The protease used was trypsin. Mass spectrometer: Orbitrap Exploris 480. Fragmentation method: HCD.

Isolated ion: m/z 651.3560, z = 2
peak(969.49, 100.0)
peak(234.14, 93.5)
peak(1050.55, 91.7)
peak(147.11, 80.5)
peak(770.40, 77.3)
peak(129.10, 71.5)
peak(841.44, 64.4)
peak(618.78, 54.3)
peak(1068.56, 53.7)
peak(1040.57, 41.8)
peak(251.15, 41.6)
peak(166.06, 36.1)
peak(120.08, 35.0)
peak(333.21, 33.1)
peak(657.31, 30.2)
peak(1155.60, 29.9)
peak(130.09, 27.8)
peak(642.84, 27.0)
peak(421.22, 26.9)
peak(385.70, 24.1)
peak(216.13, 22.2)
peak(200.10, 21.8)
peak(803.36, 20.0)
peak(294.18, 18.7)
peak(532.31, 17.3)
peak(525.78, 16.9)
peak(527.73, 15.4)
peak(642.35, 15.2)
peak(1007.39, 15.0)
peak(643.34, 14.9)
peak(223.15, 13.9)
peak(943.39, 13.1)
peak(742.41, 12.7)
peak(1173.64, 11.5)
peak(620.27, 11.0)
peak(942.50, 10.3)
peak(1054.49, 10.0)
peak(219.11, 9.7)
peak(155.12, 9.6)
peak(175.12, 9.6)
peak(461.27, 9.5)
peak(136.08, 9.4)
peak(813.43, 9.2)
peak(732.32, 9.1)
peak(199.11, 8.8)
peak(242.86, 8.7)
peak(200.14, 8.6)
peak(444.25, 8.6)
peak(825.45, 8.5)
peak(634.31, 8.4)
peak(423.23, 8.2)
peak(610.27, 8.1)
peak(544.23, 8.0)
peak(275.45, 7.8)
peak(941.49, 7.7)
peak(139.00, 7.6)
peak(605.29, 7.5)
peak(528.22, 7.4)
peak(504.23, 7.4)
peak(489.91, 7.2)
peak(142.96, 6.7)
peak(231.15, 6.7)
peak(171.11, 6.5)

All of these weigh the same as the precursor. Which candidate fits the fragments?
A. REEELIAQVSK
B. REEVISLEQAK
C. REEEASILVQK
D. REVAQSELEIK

Select A (REEELIAQVSK). Matched b and y ions stand at 14 for A, 2 for B, 3 for C and 2 for D.

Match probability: 99%
Identified fragments:
  147.11 y1
  234.14 y2
  333.21 y3
  461.27 y4
  532.31 y5
  544.23 b4
  657.31 b5
  770.40 b6
  385.70 b6++
  841.44 b7
  421.22 b7++
  969.49 b8
  1068.56 b9
  1155.60 b10
  129.10 y1-H2O
  130.09 y1-NH3
  216.13 y2-H2O
  444.25 y4-NH3
  1050.55 b9-H2O
  525.78 b9-H2O++
  742.41 a6
  1040.57 a9
  642.35 precursor-H2O++
  642.84 precursor-NH3++
  200.10 int AQ